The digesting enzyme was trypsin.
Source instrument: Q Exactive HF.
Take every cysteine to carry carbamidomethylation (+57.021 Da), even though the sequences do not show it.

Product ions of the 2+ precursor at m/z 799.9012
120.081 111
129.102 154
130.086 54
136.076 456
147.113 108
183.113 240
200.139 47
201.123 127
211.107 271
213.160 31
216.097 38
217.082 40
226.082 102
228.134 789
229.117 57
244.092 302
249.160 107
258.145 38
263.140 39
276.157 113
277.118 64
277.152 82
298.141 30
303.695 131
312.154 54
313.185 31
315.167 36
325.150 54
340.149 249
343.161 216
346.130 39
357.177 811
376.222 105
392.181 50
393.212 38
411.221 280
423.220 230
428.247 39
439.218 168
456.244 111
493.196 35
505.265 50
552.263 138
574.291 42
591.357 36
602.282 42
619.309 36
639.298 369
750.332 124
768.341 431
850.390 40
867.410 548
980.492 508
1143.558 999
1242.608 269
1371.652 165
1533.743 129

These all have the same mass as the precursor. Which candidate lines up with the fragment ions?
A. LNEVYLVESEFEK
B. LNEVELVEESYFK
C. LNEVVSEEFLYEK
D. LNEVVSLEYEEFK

LNEVYLVESEFEK, listed as A. b and y ions matched: 14 for A, 7 for B, 9 for C and 9 for D.

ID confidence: 99%
Assigned peaks:
imm F: 120.081
y(1)-H2O: 129.102
y(1)-NH3: 130.086
imm Y: 136.076
y(1): 147.113
a(2): 200.139
EV-CO internal: 201.123
b(2)-NH3: 211.107
LV internal: 213.160
NE-CO internal: 216.097
ES internal: 217.082
NE-H2O internal: 226.082
b(2): 228.134
EV internal: 229.117
NE internal: 244.092
y(2)-H2O: 258.145
VY internal: 263.140
y(2): 276.157
EF internal: 277.118
NEV-H2O internal: 325.150
b(3)-NH3: 340.149
NEV internal: 343.161
b(3): 357.177
VYL internal: 376.222
EVY internal: 392.181
y(3): 423.220
a(4): 428.247
b(4)-NH3: 439.218
b(4): 456.244
EVYL internal: 505.265
y(4): 552.263
b(5)-NH3: 602.282
b(5): 619.309
y(5): 639.298
y(6)-H2O: 750.332
y(6): 768.341
y(7)-NH3: 850.390
y(7): 867.410
y(8): 980.492
y(9): 1143.558
y(11): 1371.652